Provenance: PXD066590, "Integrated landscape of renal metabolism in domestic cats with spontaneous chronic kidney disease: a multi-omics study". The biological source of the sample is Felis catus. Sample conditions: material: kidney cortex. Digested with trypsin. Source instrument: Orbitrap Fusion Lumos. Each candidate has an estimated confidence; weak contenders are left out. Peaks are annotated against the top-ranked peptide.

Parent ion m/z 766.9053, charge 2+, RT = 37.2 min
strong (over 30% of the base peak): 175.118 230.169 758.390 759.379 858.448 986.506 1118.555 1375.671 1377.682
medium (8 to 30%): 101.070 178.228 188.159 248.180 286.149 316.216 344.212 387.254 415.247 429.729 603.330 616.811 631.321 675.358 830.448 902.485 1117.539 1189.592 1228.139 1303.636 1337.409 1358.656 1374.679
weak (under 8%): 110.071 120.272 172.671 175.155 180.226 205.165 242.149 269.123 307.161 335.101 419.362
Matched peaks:
175.118: y1
675.358: y5
902.485: y7
1118.555: y9
1189.592: y10
344.212: b1
415.247: b2
631.321: b4
759.379: b5
858.448: b6
986.506: b7
1117.539: b8
286.149: y2-NH3
316.216: a1
387.254: a2
603.330: a4
830.448: a6
758.390: precursor-NH3^2+
242.149: int. LQ
101.070: imm Q
230.169: tag ion
Proposed peptide: [+229.1629]-NASEQVQMLQR (99%)
Modifications: a TMT 6/10/11-plex tag on the N-terminus; Monoisotopic mass: 1531.7980 Da; Precursor error: -1.3 ppm; Explained intensity: 60%; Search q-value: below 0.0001; Order not shown by the fragments: S3-E4, L9-Q10